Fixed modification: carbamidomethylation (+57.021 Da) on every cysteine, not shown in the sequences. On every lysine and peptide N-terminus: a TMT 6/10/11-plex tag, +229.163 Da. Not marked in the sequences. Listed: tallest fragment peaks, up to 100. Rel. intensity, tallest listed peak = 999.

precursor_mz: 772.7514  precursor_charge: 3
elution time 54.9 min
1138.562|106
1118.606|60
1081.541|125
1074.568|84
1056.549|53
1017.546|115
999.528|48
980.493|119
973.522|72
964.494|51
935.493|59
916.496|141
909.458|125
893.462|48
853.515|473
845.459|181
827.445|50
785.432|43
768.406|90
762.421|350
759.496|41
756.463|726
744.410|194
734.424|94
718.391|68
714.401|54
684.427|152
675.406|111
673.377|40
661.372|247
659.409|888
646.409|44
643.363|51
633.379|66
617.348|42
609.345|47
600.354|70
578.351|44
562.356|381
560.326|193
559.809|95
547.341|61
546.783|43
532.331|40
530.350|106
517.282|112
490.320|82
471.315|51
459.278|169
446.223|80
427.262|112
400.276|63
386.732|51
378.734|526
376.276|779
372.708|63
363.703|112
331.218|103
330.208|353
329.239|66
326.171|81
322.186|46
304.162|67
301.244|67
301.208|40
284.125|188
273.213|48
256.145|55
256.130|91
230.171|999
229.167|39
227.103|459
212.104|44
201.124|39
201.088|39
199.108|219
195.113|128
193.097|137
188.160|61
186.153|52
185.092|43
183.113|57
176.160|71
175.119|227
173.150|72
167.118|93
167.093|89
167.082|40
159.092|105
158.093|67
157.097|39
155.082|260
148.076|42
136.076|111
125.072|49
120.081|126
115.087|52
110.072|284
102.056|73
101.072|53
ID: TQTTTM[Oxidation]ATGPEVPPPWK - very high
Modifications: oxidation on M6
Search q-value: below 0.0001
Measured neutral mass: 2315.232 Da
Residues the ladder does not order: P10-V12
Fragment assignments: 376.28 (y1); 562.36 (y2); 659.41 (y3); 330.21 (y3++); 756.46 (y4); 378.73 (y4++); 853.52 (y5); 427.26 (y5++); 331.22 (b1); 459.28 (b2); 560.33 (b3); 661.37 (b4); 762.42 (b5); 909.46 (b6); 980.49 (b7); 1081.54 (b8); 1138.56 (b9); 609.35 (y9-H2O++); 643.36 (b4-H2O); 744.41 (b5-H2O); 845.46 (b6-CH4SO); 916.50 (b7-CH4SO); 1017.55 (b8-CH4SO); 1074.57 (b9-CH4SO); 532.33 (a3); 633.38 (a4); 734.42 (a5); 155.08 (internal-GP); 167.12 (internal-PP-CO); 195.11 (internal-PP); 199.11 (internal-PE-CO); 227.10 (internal-PE); 256.13 (internal-TGP); 284.13 (internal-GPE); 326.17 (internal-PEV); 101.07 (imm Q); 102.06 (imm E); 159.09 (imm W); 230.17 (whole tag)

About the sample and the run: Sample organism: Mus musculus. Gastrocnemius or tibialis anterior lysed in SDC, trypsin digested, TMT 10-plex labeled, high-pH fractionated into 12 fractions; nanoLC (EASY-nLC 1000, C18, 90 min gradient) on Q Exactive HF, HCD. Enzyme: trypsin. The measurements were made on Q Exactive HF.